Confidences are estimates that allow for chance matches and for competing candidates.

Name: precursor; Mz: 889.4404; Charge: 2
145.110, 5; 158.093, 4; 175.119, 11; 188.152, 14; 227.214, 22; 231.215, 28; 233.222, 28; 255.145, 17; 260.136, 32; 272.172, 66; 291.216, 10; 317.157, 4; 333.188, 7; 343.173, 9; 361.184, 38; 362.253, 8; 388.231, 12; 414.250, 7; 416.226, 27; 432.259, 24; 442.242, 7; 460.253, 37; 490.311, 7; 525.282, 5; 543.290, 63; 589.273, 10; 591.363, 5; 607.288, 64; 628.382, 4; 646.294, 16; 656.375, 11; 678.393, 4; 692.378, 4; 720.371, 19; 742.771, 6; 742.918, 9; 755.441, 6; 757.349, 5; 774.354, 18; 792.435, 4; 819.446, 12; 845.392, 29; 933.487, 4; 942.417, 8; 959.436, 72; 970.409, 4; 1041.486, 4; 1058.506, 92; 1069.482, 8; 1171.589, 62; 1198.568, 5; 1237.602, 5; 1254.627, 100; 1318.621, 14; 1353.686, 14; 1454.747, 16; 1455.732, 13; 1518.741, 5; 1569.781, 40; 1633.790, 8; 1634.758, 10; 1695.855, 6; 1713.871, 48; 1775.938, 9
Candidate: (+144.10)-DTVM(+15.99)IVNAQGGMEPR
Est. probability: 0.99
PTMs: an iTRAQ 4-plex tag on the N-terminus and oxidation on M4
Matched intensity: 71%
Bonds covered: 12 of 14
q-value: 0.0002
Observed mass: 1776.866 Da
Marked peaks:
145.110	whole tag
158.093	y1-NH3
175.119	y1
255.145	y2-NH3
260.136	b1
272.172	y2
333.188	a2
343.173	b2-H2O
361.184	b2
432.259	a3
442.242	b3-H2O
460.253	b3
543.290	b4-CH4SO
589.273	y5
607.288	b4
646.294	y6
656.375	b5-CH4SO
692.378	a5
720.371	b5
755.441	b6-CH4SO
774.354	y7
819.446	b6
845.392	y8
933.487	b7
942.417	y9-NH3
959.436	y9
1041.486	y10-NH3
1058.506	y10
1171.589	y11
1254.627	y12-CH4SO
1318.621	y12
1353.686	y13-CH4SO
1454.747	y14-CH4SO
1518.741	y14

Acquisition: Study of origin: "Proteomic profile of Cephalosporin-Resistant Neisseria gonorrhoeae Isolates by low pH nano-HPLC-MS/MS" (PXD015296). The sample was sourced from Neisseria gonorrhoeae. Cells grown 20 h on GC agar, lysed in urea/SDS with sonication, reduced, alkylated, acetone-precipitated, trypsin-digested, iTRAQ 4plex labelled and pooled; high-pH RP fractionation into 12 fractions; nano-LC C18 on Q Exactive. Conditions of this sample: material: cells; medium: GC agar; time: 20 h growth; extract: whole-cell lysate, tryptic peptides; itraq channels: reference strain ATCC 49226 (114) and three cephalosporin-resistant clinical isolates (115, 116, 117). Enzyme: trypsin. Mass spectrometer: Q Exactive.